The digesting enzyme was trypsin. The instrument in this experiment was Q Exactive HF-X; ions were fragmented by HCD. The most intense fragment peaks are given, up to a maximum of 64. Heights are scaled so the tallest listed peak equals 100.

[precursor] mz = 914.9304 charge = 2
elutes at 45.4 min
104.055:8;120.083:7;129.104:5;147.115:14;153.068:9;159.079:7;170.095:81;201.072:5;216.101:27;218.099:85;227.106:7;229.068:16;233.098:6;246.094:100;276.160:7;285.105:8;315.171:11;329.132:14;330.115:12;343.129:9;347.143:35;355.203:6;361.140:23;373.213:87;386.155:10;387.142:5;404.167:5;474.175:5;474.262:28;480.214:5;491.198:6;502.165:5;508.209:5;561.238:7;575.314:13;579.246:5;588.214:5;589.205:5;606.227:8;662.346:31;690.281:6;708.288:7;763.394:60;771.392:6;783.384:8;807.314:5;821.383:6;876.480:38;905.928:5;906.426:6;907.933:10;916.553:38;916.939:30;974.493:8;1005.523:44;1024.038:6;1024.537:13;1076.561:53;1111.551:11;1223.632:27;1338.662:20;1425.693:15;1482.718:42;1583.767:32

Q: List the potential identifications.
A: NMTGSDFAEITSTTPEK - near certain, 99%

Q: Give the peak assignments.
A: 104.055 imm. M, 120.083 imm. F, 129.104 y1-H2O, 147.115 y1, 159.079 internal TG, 218.099 a2, 227.106 internal PE, 229.068 b2-NH3, 233.098 internal MT, 246.094 b2, 276.160 y2, 329.132 b3-H2O, 330.115 b3-NH3, 347.143 b3, 355.203 y3-H2O, 361.140 internal TGSD, 373.213 y3, 386.155 b4-H2O, 387.142 b4-NH3, 404.167 b4, 474.175 b5-NH3, 474.262 y4, 491.198 b5, 575.314 y5, 588.214 b6-H2O, 589.205 b6-NH3, 606.227 b6, 662.346 y6, 763.394 y7, 783.384 y15-H2O^2, 807.314 b8-NH3, 876.480 y8, 905.928 precursor-H2O^2, 906.426 precursor-H2O^2 iso1, 1005.523 y9, 1076.561 y10, 1223.632 y11, 1338.662 y12, 1425.693 y13, 1482.718 y14, 1583.767 y15

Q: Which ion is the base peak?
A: m/z 246.094 = b2; the first 2 residues (NM), charge 1+.